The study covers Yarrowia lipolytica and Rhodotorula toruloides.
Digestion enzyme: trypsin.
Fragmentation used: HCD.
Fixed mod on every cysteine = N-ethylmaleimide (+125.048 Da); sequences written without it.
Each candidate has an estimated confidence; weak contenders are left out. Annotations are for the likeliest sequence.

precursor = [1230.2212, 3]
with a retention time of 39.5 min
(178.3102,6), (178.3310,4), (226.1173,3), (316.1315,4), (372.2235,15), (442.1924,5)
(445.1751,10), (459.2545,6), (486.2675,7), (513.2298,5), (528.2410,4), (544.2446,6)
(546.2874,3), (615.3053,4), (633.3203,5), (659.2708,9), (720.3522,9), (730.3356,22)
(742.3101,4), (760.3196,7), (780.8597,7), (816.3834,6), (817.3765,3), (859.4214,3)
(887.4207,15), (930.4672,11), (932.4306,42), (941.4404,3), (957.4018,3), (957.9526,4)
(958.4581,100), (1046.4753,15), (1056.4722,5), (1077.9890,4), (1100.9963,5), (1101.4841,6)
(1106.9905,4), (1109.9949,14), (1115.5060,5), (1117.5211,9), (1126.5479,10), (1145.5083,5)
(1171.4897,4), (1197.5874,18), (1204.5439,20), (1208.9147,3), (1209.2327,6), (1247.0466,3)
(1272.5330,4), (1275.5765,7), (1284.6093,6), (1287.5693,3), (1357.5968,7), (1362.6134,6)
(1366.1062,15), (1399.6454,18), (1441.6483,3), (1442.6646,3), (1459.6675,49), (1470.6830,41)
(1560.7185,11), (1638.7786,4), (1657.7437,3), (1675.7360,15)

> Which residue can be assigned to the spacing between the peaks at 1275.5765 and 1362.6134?
The difference is 87.0369, which corresponds to serine (S), residue mass 87.0320.

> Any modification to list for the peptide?
Yes. To report: oxidation on M18.

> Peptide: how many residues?
A total of 37 residues.

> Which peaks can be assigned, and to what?
226.1173: internal PQ
316.1315: internal PAM[Oxidation]
372.2235: y3
442.1924: internal PAASD
445.1751: internal PAM[Oxidation]E
459.2545: y4
486.2675: b4
513.2298: internal PAASDA
528.2410: internal PSASAN
544.2446: internal PAM[Oxidation]EV
546.2874: y5
615.3053: b5
633.3203: y6
659.2708: internal PAM[Oxidation]EVD
720.3522: y7
730.3356: y15(2+)
780.8597: y16(2+)
816.3834: b7
817.3765: y8-H2O
859.4214: a8
887.4207: b8
930.4672: a9
932.4306: y9
941.4404: b9-NH3
958.4581: b9
1046.4753: y10
1056.4722: b21-NH3(2+)
1077.9890: y22-CH4SO(2+)
1100.9963: y22-H2O(2+)
1101.4841: y22-NH3(2+)
1106.9905: b22-NH3(2+)
1109.9949: y22(2+)
1115.5060: b22(2+)
1117.5211: y11
1126.5479: b11
1145.5083: y23(2+)
1197.5874: b12
1204.5439: y12
1275.5765: y13
1284.6093: b13
1357.5968: y28-NH3(2+)
1362.6134: y14
1366.1062: y28(2+)
1399.6454: b14
1441.6483: y15-H2O
1459.6675: y15
1470.6830: b15
1560.7185: y16
1638.7786: b17
1657.7437: y17-H2O
1675.7360: y17

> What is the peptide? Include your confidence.
RTLDESNAAPAASDAPAM[Oxidation]EVDTPSASANPDSSSSPQK
Confidence in the match: 0.99

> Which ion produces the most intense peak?
The annotation at m/z 958.4581 is b9, which stands for the first 9 residues (RTLDESNAA), charge 1+.

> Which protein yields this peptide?
BY PROTMAP: gi|342320207|gb|EGU12149.1| putative Microtubule-associated protein [Rhodotorula glutinis ATCC 204091] (FGENESH: predicted gene_11.157, A0A0K3CMW8, Rhodotorula toruloides), residues 7 to 43; it is shared, with other genes numbering 1.

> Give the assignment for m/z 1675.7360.
It is y17 at m/z 1675.7360: the last 17 residues (DTPSASANPDSSSSPQK), charge 1+.